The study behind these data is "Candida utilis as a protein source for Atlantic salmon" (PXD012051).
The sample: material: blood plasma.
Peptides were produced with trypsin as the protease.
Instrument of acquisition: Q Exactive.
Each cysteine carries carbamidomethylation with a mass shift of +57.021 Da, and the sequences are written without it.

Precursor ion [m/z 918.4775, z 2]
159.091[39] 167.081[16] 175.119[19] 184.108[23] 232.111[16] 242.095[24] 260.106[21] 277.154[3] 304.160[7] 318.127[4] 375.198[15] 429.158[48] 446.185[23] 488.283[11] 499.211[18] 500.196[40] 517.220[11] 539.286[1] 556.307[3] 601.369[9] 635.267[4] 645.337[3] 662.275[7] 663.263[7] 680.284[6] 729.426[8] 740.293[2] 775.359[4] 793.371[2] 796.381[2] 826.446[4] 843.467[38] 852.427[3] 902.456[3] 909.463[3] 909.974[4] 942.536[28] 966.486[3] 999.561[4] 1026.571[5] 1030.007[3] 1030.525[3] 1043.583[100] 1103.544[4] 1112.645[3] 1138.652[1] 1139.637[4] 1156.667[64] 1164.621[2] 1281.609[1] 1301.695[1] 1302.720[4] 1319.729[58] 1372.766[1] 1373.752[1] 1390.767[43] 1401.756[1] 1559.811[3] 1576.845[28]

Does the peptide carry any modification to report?
No.

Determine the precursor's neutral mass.
Multiplying (m/z − 1.00728) by 2 gives a neutral mass of 1834.940 Da.

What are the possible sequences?
QMWAYITVNQLLAER, probability 99%

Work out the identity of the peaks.
159.09  imm. W
175.12  y(1)
232.11  a(2)
242.10  b(2)-H2O
260.11  b(2)
277.15  YI internal
304.16  y(2)
318.13  MW internal
375.20  y(3)
429.16  b(3)-NH3
446.19  b(3)
488.28  y(4)
499.21  b(4)-H2O
500.20  b(4)-NH3
517.22  b(4)
601.37  y(5)
662.28  b(5)-H2O
663.26  b(5)-NH3
680.28  b(5)
729.43  y(6)
775.36  b(6)-H2O
793.37  b(6)
826.45  y(7)-NH3
843.47  y(7)
909.46  precursor-H2O++
942.54  y(8)
1043.58  y(9)
1138.65  y(10)-H2O
1139.64  y(10)-NH3
1156.67  y(10)
1319.73  y(11)
1372.77  y(12)-H2O
1373.75  y(12)-NH3
1390.77  y(12)
1559.81  y(13)-NH3
1576.85  y(13)

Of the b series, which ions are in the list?
b2, b3, b4, b5 and b6.

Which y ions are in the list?
y1, y2, y3, y4, y5, y6, y7, y8, y9, y10, y11, y12 and y13.

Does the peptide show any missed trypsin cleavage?
No missed cleavages.